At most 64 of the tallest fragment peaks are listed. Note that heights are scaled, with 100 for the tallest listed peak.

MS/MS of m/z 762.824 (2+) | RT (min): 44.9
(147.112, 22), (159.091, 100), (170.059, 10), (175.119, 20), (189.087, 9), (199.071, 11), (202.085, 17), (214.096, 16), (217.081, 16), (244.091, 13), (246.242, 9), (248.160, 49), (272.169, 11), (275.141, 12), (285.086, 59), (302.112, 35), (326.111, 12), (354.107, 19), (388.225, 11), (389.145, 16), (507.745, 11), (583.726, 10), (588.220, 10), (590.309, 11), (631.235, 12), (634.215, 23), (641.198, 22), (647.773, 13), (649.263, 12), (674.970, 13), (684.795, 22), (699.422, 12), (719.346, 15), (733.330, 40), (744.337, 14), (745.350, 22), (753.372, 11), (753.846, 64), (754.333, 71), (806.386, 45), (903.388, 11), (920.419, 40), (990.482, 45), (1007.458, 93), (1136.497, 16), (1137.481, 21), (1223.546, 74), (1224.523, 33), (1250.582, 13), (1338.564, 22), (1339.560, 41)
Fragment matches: 147.112 = y1 +K, 248.160 = y2 +T, 590.309 = y5 +QDV, 719.346 = y6 +E, 806.386 = y7 +S, 920.419 = y8 +N, 1007.458 = y9 +S, 1136.497 = y10 +E, 1223.546 = y11 +S, 1338.564 = y12 +D, 302.112 = b2 +WD, 389.145 = b3 +S, 903.388 = y8-NH3, 189.087 = internal SE-CO, 199.071 = internal SE-H2O, 217.081 = internal SE, 244.091 = internal QD, 159.091 = immonium W
Candidates:
- WDSESNSEQDVTK (prob. 99%)
Modified residues: none; Elemental formula: C62H93N17O28; Calculated monoisotopic mass: 1523.6376 Da; Explained intensity: 45%; Bond coverage: 10 of 12; Organism: Rattus norvegicus; Measured neutral mass: 1523.633 Da

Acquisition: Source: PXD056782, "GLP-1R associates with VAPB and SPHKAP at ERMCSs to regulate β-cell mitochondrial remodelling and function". Taxonomy: Rattus norvegicus. Recorded for this sample: material: beta cell line (insulinoma cells); extract: anti-FLAG co-immunoprecipitate, on-bead tryptic digest. Enzymatic digestion was performed using trypsin. Mass spectrometer: Q Exactive. Fragmentation method: HCD.